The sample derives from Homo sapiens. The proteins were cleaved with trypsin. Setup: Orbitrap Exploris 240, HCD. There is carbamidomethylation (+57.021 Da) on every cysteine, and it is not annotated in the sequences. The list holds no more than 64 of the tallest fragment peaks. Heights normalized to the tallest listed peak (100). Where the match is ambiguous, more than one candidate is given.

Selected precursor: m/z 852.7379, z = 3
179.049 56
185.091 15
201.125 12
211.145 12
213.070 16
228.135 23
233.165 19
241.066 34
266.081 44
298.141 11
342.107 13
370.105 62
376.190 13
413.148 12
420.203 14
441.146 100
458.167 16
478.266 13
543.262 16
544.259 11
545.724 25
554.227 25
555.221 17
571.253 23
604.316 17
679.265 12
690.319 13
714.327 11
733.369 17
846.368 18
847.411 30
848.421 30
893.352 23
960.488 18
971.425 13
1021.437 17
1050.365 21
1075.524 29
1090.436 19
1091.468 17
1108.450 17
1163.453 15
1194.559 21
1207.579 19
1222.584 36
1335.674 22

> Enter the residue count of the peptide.
It contains 21 residues.

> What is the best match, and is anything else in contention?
{"CFAHYDVQSILFDLNEAIMNR": "99%"}

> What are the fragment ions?
- y3, 420.203
- b9-H2O²⁺, 545.724
- y5, 604.316
- b5, 679.265
- y6, 733.369
- y7, 847.411
- y7 M+1, 848.421
- b7, 893.352
- y8, 960.488
- b8, 1021.437
- y9, 1075.524
- b9-H2O, 1090.436
- b9, 1108.450
- y10, 1222.584
- y11, 1335.674